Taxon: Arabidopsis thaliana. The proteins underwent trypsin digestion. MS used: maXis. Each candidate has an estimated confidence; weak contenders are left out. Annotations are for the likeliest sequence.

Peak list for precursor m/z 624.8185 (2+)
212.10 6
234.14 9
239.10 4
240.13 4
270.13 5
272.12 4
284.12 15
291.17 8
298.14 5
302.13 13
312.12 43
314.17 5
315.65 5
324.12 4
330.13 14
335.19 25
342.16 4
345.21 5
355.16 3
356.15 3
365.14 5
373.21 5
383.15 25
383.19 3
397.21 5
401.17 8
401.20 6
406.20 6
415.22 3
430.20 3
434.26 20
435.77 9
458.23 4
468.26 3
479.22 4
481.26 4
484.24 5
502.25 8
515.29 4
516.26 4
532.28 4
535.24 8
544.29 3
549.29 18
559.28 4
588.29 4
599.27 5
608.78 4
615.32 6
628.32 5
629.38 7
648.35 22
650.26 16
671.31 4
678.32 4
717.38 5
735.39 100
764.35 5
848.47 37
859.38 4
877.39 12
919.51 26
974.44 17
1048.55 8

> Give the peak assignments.
234.14: y2 +SK; 335.19: y3 +T; 434.26: y4 +V; 549.29: y5 +D; 648.35: y6 +V; 735.39: y7 +S; 848.47: y8 +I; 919.51: y9 +A; 1048.55: y10 +E; 330.13: b3 +EAE; 401.17: b4 +A; 717.38: y7-H2O; 516.26: y10-NH3^2; 312.12: b3-H2O; 383.15: b4-H2O; 302.13: a3; 272.12: int. AEA; 314.17: int. EAI; 401.20: int. EAIS; 415.22: int. ISVD

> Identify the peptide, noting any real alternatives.
1. EAEAISVDVTSK - high